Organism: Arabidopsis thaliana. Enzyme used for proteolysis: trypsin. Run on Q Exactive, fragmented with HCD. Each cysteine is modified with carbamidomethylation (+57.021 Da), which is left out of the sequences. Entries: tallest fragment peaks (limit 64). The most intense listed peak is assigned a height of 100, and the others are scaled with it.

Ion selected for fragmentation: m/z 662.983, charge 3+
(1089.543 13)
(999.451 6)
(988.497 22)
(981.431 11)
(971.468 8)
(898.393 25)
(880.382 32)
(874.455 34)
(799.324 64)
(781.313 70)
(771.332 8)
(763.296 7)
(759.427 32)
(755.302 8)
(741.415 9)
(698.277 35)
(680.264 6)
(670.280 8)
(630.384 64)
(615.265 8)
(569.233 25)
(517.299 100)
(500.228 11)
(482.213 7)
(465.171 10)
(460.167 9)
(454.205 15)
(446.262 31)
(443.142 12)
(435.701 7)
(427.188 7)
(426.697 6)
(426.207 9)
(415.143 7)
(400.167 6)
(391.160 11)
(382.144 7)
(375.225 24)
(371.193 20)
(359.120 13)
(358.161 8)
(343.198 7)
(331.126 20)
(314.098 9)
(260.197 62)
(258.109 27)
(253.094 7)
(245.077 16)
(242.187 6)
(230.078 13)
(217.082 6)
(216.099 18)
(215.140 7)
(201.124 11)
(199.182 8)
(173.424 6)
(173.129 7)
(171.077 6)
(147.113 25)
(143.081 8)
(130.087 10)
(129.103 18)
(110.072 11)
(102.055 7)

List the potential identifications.
STQHDETVTNDEIAADLK [confident, 99%]

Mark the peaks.
| m/z | ion |
|---|---|
| 517.30 | y5 |
| 781.31 | b7-H2O |
| 799.32 | b7 |
| 630.38 | y6 |
| 260.20 | y2 |
| 698.28 | b6 |
| 874.46 | y8 |
| 880.38 | b8-H2O |
| 759.43 | y7 |
| 446.26 | y4 |
| 258.11 | int(AAD) |
| 898.39 | b8 |
| 147.11 | y1 |
| 569.23 | b5 |
| 375.23 | y3 |
| 988.50 | y9 |
| 331.13 | int(TND) |
| 371.19 | int(IAAD) |
| 216.10 | int(TN) |
| 129.10 | y1-H2O |
| 245.08 | int(DE) |
| 454.21 | b4 |
| 230.08 | int(ND) |
| 1089.54 | y10 |
| 359.12 | int(NDE) |
| 981.43 | b9-H2O |
| 110.07 | immonium H |
| 391.16 | b7-H2O++ |
| 500.23 | b9++ |
| 201.12 | int(TV) |
| 130.09 | y1-NH3 |
| 426.21 | a4 |
| 741.42 | y7-H2O |
| 460.17 | int(TNDE) |
| 670.28 | b12-H2O++ |
| 358.16 | int(DEI) |
| 971.47 | y9-NH3 |
| 771.33 | a7 |
| 143.08 | int(AA) |
| 253.09 | int(HD) |
| 173.13 | int(TV-CO) |
| 102.06 | immonium E |
| 242.19 | y2-H2O |
| 400.17 | b7++ |
| 680.26 | b6-H2O |
| 217.08 | int(DE-CO) |
| 171.08 | b2-H2O |

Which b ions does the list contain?
b4, b5, b6, b7, b8 and b9.

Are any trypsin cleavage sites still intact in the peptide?
No missed cleavages.